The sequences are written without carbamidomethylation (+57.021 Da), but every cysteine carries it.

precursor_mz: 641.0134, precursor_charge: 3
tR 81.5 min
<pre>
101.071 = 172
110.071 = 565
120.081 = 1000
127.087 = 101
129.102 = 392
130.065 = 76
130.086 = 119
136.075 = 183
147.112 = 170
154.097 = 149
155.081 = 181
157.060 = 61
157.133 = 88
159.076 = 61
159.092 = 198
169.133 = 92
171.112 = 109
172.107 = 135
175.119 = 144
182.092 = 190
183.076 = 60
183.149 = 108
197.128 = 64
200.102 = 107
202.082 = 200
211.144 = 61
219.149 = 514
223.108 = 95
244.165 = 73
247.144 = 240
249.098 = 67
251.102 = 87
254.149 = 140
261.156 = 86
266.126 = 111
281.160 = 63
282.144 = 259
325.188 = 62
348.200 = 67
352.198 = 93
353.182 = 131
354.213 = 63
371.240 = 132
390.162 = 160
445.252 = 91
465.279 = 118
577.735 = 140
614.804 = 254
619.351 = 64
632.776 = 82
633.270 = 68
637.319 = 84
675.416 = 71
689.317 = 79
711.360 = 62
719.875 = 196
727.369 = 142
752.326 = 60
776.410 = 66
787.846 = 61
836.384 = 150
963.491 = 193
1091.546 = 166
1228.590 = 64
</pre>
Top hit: QAVALPIHQSEQTFPVR
ID confidence: firm
Lower-ranked matches: none found
Modified residues: none | Elemental formula: C86H137N25O25 | Theoretical neutral mass: 1920.0217 Da | Mass error: -1.8 ppm | Matched intensity: 53% | Cleavages seen: 9 of 16 | Order taken from the database: Q1-A2, V3-A4, P6-I7, S10-Q12, T13-F14, P15-V16
Peak annotations:
y1	175.12
y3	371.24
y5	619.35
y8	963.49
y9	1091.55
y10	1228.59
y10^2	614.80
y12^2	719.88
y13^2	776.41
b2	200.10
y3-17	354.21
y12-17^2	711.36
b2-18	182.09
b2-17	183.08
b3-18	281.16
b3-17	282.14
b4-18	352.20
b4-17	353.18
b5-18	465.28
b7-18	675.42
a1	101.07
a2	172.11
internal PV-28	169.13
internal AV	171.11
internal LP-28	183.15
internal PV	197.13
internal LP	211.14
internal HQ	266.13
internal PIH	348.20
imm H	110.07
imm F	120.08

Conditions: The peptides come from proteins digested with trypsin. The instrument in this experiment was Q Exactive; ions were fragmented by HCD.